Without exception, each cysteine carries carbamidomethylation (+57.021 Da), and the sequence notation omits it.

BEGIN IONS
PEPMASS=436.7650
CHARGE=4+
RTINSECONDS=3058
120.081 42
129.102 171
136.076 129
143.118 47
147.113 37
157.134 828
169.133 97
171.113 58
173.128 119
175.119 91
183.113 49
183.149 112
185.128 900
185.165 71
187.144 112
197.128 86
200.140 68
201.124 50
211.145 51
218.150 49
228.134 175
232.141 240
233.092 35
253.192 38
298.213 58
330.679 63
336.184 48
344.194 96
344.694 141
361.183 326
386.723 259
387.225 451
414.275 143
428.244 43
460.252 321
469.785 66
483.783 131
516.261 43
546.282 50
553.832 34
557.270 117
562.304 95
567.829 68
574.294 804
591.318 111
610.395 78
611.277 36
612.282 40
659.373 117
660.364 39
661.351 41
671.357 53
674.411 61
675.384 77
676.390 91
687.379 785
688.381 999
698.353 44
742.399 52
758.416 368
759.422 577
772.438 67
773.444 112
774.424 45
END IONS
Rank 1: AKVEEKAPIPAPVPVAK
Conf.: high
Chemical formula: C81H138N20O22 | Error: +0.8 ppm | Bonds covered: 7 of 16 | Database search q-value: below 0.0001 | Protein: Transcription termination factor Rho (rho, A0A412YG08) | Protein's organism: Bacteroides intestinalis | Precursor neutral mass: 1743.031 Da
Matched peaks: 129.102 y1-H2O; 147.113 y1; 183.113 b2-NH3; 200.140 b2; 201.124 y2-NH3; 218.150 y2; 414.275 y4; 428.244 b4; 483.783 b9 2+; 567.829 b11 2+; 610.395 y6
Probable second peptide in the scan: LALNVEGR, 2+, precursor 436.25. Ions: 175.119 y1; 185.128 b2; 232.141 y2; 298.213 b3; 361.183 y3; 460.252 y4; 574.294 y5; 687.379 y6; 758.416 y7

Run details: The proteins underwent trypsin digestion. Acquisition details: instrument Orbitrap Exploris 480, fragmentation HCD.